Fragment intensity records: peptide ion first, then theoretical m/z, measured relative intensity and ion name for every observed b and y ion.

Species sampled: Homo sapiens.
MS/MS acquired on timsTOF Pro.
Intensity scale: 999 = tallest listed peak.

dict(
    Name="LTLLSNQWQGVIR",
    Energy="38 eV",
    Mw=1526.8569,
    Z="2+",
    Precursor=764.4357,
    peakList={328.2231: (677, "b3"), 387.2714: (85, "y3"), 444.2929: (948, "y4"), 528.3392: (390, "b5"), 572.3515: (863, "y5"), 642.3821: (364, "b6"), 758.4308: (745, "y6"), 770.4407: (719, "b7"), 886.4894: (517, "y7"), 1000.5323: (533, "y8"), 1087.5643: (889, "y9"), 1141.6000: (440, "b10"), 1200.6484: (999, "y10"), 1313.7324: (271, "y11")}
)

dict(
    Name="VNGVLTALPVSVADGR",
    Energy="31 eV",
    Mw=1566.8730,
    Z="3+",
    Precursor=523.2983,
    peakList={232.1404: (822, "y2"), 271.1401: (702, "b3"), 370.2085: (233, "b4"), 400.7167: (356, "y8++"), 418.2045: (340, "y4"), 483.2926: (293, "b5"), 517.2729: (236, "y5"), 543.3011: (310, "y11++"), 584.3402: (183, "b6"), 604.3049: (999, "y6"), 655.3774: (876, "b7"), 703.3734: (596, "y7"), 768.4614: (200, "b8"), 800.4261: (939, "y8"), 984.5472: (326, "y10"), 1085.5950: (77, "y11")}
)

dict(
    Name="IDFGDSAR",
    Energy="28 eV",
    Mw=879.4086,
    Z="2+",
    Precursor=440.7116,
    peakList={229.1183: (559, "b2"), 333.1881: (623, "y3"), 448.2150: (772, "y4"), 505.2365: (553, "y5"), 635.2672: (999, "b6"), 652.3049: (666, "y6"), 767.3318: (971, "y7")}
)

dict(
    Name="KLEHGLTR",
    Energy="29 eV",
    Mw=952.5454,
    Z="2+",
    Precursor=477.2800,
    peakList={371.2289: (375, "b3"), 446.2722: (763, "y4"), 508.2878: (314, "b4"), 583.3311: (999, "y5"), 712.3737: (546, "y6"), 779.4410: (264, "b7"), 825.4577: (439, "y7")}
)

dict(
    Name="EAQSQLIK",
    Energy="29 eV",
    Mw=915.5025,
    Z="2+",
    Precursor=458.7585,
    peakList={260.1969: (999, "y2"), 373.2809: (490, "y3"), 501.3395: (205, "y4"), 588.3715: (440, "y5"), 657.3203: (370, "b6"), 716.4301: (360, "y6"), 787.4672: (270, "y7")}
)

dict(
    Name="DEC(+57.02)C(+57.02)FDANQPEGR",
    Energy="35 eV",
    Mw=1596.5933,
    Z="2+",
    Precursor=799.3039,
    peakList={232.1404: (954, "y2"), 405.1075: (908, "b3"), 458.2358: (972, "y4"), 586.2944: (645, "y5"), 700.3373: (936, "y6"), 771.3744: (999, "y7"), 827.2335: (681, "b6"), 886.4013: (818, "y8"), 1012.3135: (91, "b8"), 1033.4697: (472, "y9"), 1140.3721: (472, "b9"), 1193.5004: (500, "y10")}
)

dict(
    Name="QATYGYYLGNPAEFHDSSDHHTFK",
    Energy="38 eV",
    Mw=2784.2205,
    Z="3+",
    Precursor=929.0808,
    peakList={301.1506: (331, "b3"), 537.2360: (999, "y9++"), 669.3467: (575, "y5"), 684.2988: (290, "b6"), 827.8658: (559, "y14++"), 847.3621: (378, "b7"), 856.8888: (579, "b15++"), 913.3981: (662, "y16++"), 914.4023: (621, "b16++"), 958.4377: (424, "y8"), 960.4462: (435, "b8"), 969.9401: (502, "y17++"), 1051.4718: (658, "y18++"), 1133.0034: (191, "y19++"), 1161.5142: (751, "y20++"), 1243.0458: (466, "y21++"), 1293.5697: (352, "y22++"), 1357.5920: (435, "y11")}
)

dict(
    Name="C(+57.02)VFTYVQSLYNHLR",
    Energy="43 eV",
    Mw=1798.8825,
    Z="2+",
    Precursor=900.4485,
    peakList={260.1064: (579, "b2"), 407.1747: (722, "b3"), 508.2224: (974, "b4"), 539.3049: (772, "y4"), 671.2858: (747, "b5"), 702.3682: (495, "y5"), 770.3542: (965, "b6"), 815.4523: (546, "y6"), 902.4843: (613, "y7"), 1030.5428: (814, "y8"), 1129.6113: (999, "y9"), 1292.6746: (344, "y10"), 1540.7906: (311, "y12")}
)

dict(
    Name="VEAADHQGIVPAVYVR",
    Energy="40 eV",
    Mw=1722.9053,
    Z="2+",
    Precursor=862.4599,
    peakList={274.1874: (699, "y2"), 437.2507: (815, "y3"), 486.2195: (795, "b5"), 607.3562: (659, "y5"), 623.2784: (999, "b6"), 704.4090: (747, "y6"), 751.3369: (466, "b7"), 803.4774: (679, "y7"), 808.3584: (504, "b8"), 921.4424: (824, "b9"), 973.5829: (989, "y9"), 1020.5109: (534, "b10"), 1101.6415: (475, "y10"), 1238.7004: (524, "y11"), 1287.6692: (301, "b13")}
)